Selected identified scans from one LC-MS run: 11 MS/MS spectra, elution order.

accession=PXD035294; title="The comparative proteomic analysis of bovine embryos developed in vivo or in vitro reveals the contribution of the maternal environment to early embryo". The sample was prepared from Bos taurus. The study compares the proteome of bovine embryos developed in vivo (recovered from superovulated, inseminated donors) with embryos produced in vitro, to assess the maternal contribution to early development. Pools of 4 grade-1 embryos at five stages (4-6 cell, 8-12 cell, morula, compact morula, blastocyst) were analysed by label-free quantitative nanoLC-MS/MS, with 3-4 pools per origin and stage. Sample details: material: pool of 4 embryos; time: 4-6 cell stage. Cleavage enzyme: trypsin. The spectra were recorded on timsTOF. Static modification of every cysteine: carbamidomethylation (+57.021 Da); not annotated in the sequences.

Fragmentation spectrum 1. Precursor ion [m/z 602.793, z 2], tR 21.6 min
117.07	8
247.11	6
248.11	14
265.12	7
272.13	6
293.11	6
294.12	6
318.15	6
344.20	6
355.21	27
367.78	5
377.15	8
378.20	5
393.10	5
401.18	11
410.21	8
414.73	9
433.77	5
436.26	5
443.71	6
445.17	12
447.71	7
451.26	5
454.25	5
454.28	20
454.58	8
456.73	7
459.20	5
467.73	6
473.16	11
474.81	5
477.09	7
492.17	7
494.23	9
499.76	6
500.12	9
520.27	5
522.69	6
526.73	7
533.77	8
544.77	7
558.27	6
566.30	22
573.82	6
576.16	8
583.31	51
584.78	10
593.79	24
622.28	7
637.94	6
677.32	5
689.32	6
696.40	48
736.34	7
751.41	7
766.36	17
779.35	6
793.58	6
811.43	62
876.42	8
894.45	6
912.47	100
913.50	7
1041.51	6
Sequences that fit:
* EYTDLEVAHK (prob. 99%)
Share of listed intensity explained: 52%
Bond coverage: 6 of 9
Peaks accounted for: a2 265.12, b2 293.11, y3 355.21, y4-H2O 436.26, y4 454.28, y8++ 456.73, y5-NH3 566.30, y5 583.31, p-H2O++ 593.79, b5 622.28, y6 696.40, y7 811.43, y8-H2O 894.45, y8 912.47

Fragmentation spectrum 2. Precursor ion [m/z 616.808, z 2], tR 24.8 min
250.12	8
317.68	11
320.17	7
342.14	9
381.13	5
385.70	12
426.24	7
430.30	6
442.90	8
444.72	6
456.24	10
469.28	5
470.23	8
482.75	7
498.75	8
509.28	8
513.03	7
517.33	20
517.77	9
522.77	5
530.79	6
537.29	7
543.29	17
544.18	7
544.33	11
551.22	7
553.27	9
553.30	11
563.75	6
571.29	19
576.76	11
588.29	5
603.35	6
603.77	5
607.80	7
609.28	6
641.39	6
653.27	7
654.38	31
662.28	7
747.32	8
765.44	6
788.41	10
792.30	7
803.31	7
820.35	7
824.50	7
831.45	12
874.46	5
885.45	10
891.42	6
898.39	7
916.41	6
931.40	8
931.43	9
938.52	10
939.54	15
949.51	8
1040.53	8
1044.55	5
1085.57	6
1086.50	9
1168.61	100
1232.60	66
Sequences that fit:
* M(ox)M(ox)NGLHSLGLK (prob. 99%)
Share of listed intensity explained: 29%
Bond coverage: 8 of 10
Peaks accounted for: a3 381.13, y4 430.30, y5 517.33, y10++ 543.29, p-H2O++ 607.80, y6 654.38, b7 803.31, y8 824.50, b8-H2O 898.39, b8 916.41, y9 938.52, y10 1085.57, b10 1086.50, p 1232.60

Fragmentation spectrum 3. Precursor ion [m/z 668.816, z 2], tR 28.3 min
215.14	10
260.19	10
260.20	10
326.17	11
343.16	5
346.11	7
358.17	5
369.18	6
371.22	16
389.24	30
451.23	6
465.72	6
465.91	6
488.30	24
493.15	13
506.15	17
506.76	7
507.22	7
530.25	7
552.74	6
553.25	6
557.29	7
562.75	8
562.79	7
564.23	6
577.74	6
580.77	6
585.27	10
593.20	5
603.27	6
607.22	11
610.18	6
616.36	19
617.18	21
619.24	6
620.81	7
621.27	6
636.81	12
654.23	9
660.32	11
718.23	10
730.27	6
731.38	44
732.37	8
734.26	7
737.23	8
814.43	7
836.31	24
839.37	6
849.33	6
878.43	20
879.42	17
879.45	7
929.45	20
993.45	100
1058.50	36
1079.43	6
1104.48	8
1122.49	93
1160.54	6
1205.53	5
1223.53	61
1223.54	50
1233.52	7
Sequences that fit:
* ITEDM(ox)DQVELK (prob. 99%)
Share of listed intensity explained: 59%
Bond coverage: 9 of 10
Peaks accounted for: b2 215.14, y2 260.20, b3-H2O 326.17, int(DQV) 343.16, y3-H2O 371.22, y3 389.24, y4 488.30, int(TEDM(ox)) 493.15, int(DM(ox)DQ) 506.15, y9-H2O++ 552.74, y10-H2O++ 603.27, y5 616.36, p-NH3++ 660.32, y6 731.38, b7 849.33, y7 878.43, y8-CH4SO 929.45, y8 993.45, y9-CH4SO 1058.50, y9-H2O 1104.48, y9 1122.49, y10-H2O 1205.53, y10 1223.54

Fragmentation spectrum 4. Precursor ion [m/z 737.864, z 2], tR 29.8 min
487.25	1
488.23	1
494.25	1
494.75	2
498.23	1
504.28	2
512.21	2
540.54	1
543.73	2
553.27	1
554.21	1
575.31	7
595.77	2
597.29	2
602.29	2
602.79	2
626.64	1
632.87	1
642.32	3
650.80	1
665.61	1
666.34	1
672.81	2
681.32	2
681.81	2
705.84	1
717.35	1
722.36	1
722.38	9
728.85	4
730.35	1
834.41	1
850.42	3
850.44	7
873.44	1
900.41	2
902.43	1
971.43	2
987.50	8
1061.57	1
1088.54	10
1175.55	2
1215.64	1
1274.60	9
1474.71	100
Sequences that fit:
* ISADTHQFAVTER (prob. 99%)
Share of listed intensity explained: 80%
Bond coverage: 10 of 12
Peaks accounted for: y4-NH3 487.25, b5 488.23, y8++ 494.25, y4 504.28, y5 575.31, y10++ 602.29, b12++ 650.80, y12-NH3++ 672.81, y12++ 681.32, y6 722.38, p-H2O++ 728.85, y7 850.44, b8 900.41, y8 987.50, y9 1088.54, y11 1274.60, p 1474.71

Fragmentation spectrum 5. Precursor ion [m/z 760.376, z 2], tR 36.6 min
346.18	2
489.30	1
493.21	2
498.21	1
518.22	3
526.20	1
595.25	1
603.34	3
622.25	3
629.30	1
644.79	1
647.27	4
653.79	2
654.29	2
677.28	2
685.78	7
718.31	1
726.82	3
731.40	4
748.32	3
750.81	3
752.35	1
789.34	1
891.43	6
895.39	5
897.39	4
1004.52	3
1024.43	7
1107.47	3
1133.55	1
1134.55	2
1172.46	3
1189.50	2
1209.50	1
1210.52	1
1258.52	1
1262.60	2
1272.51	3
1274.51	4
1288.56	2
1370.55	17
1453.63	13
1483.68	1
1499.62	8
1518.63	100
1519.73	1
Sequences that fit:
* GSIEELCQNQTIK (prob. 90%)
Share of listed intensity explained: 10%
Bond coverage: 7 of 12
Peaks accounted for: y4 489.30, b5-H2O 498.21, y5 603.34, b6 629.30, y6 731.40, b7 789.34, y7 891.43, y8 1004.52, y9 1133.55, y10 1262.60, p 1519.73

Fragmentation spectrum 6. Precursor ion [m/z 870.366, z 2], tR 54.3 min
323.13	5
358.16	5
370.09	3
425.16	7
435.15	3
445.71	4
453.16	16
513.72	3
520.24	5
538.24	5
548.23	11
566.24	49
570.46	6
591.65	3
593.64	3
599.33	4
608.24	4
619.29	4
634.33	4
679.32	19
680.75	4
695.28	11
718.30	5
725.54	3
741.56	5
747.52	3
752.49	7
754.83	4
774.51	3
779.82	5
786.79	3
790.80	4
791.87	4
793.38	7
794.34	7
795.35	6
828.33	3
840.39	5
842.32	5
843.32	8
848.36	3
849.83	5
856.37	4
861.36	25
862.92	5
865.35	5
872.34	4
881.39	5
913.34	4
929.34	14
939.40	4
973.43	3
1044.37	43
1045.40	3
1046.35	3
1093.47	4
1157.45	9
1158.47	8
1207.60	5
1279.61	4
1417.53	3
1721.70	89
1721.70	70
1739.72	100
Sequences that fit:
* QPDELLDSM(ox)SDWCK (prob. 90%)
Share of listed intensity explained: 48%
Bond coverage: 6 of 13
Peaks accounted for: b3-H2O 323.13, int(DEL) 358.16, b4-NH3 453.16, b5-NH3 566.24, y4 608.24, b6-NH3 679.32, y5 695.28, b7-H2O 793.38, b7-NH3 794.34, y6 842.32, p-H2O++ 861.36, y7-CH4SO 865.35, b8-NH3 881.39, y7 929.34, y8 1044.37, y9 1157.45, p 1739.72

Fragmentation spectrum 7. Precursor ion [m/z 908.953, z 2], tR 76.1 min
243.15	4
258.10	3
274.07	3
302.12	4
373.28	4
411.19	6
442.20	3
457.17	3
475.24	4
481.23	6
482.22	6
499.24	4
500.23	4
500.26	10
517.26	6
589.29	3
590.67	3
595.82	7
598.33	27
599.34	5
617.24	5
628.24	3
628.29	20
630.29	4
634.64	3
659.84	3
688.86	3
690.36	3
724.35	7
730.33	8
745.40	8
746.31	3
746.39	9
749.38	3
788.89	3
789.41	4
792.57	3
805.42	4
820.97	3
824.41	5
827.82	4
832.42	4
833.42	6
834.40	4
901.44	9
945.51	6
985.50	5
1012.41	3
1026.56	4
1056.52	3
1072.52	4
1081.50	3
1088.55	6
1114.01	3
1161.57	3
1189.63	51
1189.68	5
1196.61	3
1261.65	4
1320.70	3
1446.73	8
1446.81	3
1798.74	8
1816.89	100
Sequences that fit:
* GLAEQEPFLSFPSAAPR (prob. 90%)
Share of listed intensity explained: 32%
Bond coverage: 7 of 16
Peaks accounted for: b5-H2O 481.23, b5-NH3 482.22, b5 499.24, y6 598.33, b6 628.29, y12++ 659.84, y7 745.40, y8 832.42, y9 945.51, b9 985.50, b10 1072.52, y11 1189.63, y13 1446.73

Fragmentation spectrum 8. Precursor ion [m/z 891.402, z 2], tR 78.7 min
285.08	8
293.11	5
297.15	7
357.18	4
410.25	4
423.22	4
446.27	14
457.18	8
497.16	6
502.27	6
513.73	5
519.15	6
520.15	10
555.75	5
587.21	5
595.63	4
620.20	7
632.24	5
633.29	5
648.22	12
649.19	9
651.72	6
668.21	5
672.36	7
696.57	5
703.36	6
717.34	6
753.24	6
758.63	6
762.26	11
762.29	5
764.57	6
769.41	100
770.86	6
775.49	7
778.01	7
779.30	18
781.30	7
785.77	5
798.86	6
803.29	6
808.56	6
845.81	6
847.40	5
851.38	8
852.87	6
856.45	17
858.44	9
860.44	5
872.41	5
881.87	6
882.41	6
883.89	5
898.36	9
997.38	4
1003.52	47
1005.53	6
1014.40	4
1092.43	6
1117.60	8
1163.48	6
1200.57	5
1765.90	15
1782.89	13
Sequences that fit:
* ENCDFLFSPPELTGR (prob. 90%)
Share of listed intensity explained: 44%
Bond coverage: 6 of 14
Peaks accounted for: y4 446.27, y9++ 502.27, b4 519.15, b5-H2O 648.22, b5-NH3 649.19, y6 672.36, b6-NH3 762.29, y7 769.41, b6 779.30, y8 856.45, p-H2O++ 882.41, y9 1003.52, b9-H2O 1092.43

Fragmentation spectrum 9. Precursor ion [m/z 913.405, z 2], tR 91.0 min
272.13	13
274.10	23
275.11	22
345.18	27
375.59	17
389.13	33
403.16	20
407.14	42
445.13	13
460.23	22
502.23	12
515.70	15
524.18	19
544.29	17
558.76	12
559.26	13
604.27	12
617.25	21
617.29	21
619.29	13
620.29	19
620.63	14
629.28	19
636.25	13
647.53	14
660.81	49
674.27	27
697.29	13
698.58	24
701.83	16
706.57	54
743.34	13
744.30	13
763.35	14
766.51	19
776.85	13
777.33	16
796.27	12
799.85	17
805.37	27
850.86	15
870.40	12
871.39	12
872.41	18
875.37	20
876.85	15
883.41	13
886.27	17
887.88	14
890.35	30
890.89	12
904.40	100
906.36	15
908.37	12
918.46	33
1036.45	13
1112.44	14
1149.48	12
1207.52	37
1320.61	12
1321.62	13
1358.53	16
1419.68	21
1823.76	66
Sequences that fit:
* ITSLENM(ox)LCELVDGTD (prob. 90%)
Share of listed intensity explained: 32%
Bond coverage: 6 of 15
Peaks accounted for: y3-H2O 274.10, y4-H2O 389.13, int(LCE) 403.16, y4 407.14, b5 544.29, y6 619.29, b7 805.37, y8-H2O 890.35, p-H2O++ 904.40, y8 908.37, b8 918.46, b10 1207.52, b11 1320.61, b11 iso1 1321.62, b12 1419.68

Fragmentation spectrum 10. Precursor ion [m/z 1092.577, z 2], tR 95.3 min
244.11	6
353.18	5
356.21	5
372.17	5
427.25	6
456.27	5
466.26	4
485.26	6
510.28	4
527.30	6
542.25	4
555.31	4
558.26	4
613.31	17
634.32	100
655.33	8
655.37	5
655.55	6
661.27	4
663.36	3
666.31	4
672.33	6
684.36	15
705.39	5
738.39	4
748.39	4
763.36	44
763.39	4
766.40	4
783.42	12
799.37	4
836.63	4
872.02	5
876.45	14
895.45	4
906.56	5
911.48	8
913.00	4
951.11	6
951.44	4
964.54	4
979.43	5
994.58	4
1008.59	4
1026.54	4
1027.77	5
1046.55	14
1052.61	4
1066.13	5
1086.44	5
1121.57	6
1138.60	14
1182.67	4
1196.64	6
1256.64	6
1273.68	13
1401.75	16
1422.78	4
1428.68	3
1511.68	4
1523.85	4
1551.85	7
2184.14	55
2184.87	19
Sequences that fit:
* EQLLEAVQNLGLLEPGSFAR (prob. 90%)
Share of listed intensity explained: 61%
Bond coverage: 8 of 19
Peaks accounted for: b3-H2O 353.18, int(LLE) 356.21, int(LLEA) 427.25, b4-H2O 466.26, b5 613.31, y6 634.32, b6 684.36, y7 763.36, b7-NH3 766.40, b7 783.42, y8 876.45, b8 911.48, y10 1046.55, b10-NH3 1121.57, b10 1138.60, y12-NH3 1256.64, y12 1273.68, y13 1401.75, p 2184.14

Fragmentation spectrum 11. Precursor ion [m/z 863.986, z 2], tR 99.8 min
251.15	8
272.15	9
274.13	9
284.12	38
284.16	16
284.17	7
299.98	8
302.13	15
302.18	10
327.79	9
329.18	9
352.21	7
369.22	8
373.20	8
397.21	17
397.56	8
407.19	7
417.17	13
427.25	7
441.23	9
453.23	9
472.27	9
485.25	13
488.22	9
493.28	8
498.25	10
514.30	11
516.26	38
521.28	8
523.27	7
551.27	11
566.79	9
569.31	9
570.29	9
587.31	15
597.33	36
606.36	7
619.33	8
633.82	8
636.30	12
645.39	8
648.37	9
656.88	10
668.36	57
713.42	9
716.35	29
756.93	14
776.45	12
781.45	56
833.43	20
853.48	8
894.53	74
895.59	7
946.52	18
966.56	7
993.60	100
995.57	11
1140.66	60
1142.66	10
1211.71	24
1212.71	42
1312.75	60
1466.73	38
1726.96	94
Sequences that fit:
* DVSLTAFVLIALHEAK (prob. 99%)
Share of listed intensity explained: 67%
Bond coverage: 10 of 15
Peaks accounted for: a3 274.13, b3-H2O 284.12, b3 302.13, y3-H2O 329.18, int(SLTA) 373.20, b4-H2O 397.21, b5-H2O 498.25, b5 516.26, b6 587.31, y5 597.33, y11++ 606.36, y12-NH3++ 648.37, y12++ 656.88, y6 668.36, y13++ 713.42, b7-H2O 716.35, y14++ 756.93, y7 781.45, b8 833.43, y8 894.53, b9 946.52, y9 993.60, y10 1140.66, y11 1211.71, y12 1312.75, p 1726.96